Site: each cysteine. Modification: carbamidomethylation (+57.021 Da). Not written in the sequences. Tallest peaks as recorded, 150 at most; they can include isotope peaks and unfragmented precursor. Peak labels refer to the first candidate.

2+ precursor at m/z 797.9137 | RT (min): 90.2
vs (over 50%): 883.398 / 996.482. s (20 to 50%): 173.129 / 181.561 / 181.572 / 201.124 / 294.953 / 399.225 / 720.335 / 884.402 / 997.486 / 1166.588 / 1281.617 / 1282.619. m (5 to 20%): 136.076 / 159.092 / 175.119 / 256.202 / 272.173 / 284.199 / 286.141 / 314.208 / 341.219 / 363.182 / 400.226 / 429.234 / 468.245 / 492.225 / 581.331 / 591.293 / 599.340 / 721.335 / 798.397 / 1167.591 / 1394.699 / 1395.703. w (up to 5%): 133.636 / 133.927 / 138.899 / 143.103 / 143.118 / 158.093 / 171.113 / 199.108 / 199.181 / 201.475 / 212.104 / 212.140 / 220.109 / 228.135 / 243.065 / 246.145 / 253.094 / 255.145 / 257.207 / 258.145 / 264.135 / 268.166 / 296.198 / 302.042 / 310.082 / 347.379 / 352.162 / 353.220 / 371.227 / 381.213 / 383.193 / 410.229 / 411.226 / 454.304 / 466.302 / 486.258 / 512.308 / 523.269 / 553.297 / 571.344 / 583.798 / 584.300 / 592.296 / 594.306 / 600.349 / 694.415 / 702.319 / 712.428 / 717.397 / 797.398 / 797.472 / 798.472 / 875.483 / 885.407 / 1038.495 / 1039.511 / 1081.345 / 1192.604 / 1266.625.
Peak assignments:
- 136.076: immonium Y
- 143.118: immonium K(ac)
- 158.093: y1-17
- 173.129: a2
- 175.119: y1
- 201.124: b2
- 256.202: internal-K[Acetyl]I-28
- 257.207: internal-K[Acetyl]I-28 isotope
- 258.145: internal-DK[Acetyl]-28
- 284.199: internal-K[Acetyl]I
- 286.141: internal-DK[Acetyl]
- 296.198: b3-18
- 314.208: b3
- 352.162: y6-17(2+)
- 363.182: y3
- 399.225: internal-LDK[Acetyl]
- 400.226: internal-LDK[Acetyl] isotope
- 411.226: b4-18
- 429.234: b4
- 492.225: y4
- 512.308: internal-LLDK[Acetyl]
- 571.344: a5
- 581.331: b5-18
- 583.798: y9(2+)
- 584.300: y9(2+) isotope
- 591.293: y5
- 592.296: y5 isotope
- 599.340: b5
- 600.349: b5 isotope
- 694.415: b6-18
- 702.319: y6-18
- 712.428: b6
- 720.335: y6
- 721.335: y6 isotope
- 875.483: b7
- 883.398: y7
- 884.402: y7 isotope
- 885.407: y7 2nd isotope
- 996.482: y8
- 997.486: y8 isotope
- 1166.588: y9
- 1167.591: y9 isotope
- 1281.617: y10
- 1282.619: y10 isotope
- 1394.699: y11
- 1395.703: y11 isotope
Best hit: SLLDK[Acetyl]IYEVEGMR, probability 99%
Mods: acetylation on K5; Molecular formula: C70H115N17O23S; Theoretical neutral mass: 1593.8072 Da; Precursor error: +3.5 ppm; Cleavages seen: 10 of 12; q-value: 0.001; Organism: Saccharomyces cerevisiae; Neutral mass: 1593.813 Da

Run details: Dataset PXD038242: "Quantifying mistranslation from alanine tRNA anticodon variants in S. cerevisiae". Species of origin: Saccharomyces cerevisiae. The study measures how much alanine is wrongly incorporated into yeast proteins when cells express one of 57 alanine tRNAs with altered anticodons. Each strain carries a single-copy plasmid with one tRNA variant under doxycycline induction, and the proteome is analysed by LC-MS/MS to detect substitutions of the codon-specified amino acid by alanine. Sample conditions: material: cells; medium: medium lacking leucine and uracil. Protein digestion was performed with trypsin. MS/MS on Orbitrap Eclipse, fragmentation by HCD.